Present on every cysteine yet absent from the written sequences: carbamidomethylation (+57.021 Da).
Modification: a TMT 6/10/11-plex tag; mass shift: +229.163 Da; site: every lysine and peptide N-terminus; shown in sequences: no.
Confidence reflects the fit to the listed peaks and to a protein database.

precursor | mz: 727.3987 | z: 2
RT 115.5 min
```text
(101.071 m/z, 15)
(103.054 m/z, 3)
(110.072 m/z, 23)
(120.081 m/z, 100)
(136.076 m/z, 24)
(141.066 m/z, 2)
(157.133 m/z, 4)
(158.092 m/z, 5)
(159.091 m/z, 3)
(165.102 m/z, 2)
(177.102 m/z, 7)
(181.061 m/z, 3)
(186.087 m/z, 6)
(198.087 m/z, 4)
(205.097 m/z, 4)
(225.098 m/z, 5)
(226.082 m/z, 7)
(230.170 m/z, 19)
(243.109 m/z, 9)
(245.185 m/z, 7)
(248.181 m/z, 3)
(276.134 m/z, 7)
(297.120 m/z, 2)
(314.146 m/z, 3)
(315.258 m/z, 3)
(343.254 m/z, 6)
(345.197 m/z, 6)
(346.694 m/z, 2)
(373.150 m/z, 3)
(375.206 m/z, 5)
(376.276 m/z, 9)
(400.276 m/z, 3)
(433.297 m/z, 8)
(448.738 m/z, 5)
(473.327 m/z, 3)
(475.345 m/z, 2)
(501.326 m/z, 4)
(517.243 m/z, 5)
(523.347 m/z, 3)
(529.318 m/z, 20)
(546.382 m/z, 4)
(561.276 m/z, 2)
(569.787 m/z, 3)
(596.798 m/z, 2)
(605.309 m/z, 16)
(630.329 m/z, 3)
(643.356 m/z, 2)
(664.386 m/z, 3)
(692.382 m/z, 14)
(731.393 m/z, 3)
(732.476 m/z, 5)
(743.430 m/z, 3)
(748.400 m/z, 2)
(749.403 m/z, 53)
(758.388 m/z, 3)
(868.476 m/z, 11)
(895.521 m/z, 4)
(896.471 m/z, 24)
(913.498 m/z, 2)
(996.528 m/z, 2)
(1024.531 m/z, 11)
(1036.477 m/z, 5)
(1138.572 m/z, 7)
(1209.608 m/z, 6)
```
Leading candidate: LGEYGFQNALL, 50%; else LGEYGFQNALI, 50%
These differ only by I and L, which have the same mass.
Neutral mass: 1452.783 Da
Peak labels for the first candidate: imm(Q) 101.07, imm(F) 120.08, imm(Y) 136.08, internal NA-CO 158.09, internal GF-CO 177.10, internal NA 186.09, internal GF 205.10, intact tag 230.17, internal QN 243.11, y2 245.19, internal FQ 276.13, internal QNA 314.15, a1 315.26, b1 343.25, b2 400.28, a3 501.33, b3 529.32, a4 664.39, b4 692.38, b5-H2O 731.39, b5 749.40, a6 868.48, b6 896.47, b7 1024.53, b8 1138.57, b9 1209.61

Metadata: Sample from Canis lupus familiaris. Experimental condition: material: cerebrospinal fluid. The peptides come from proteins digested with trypsin. Data acquired on Q Exactive Plus.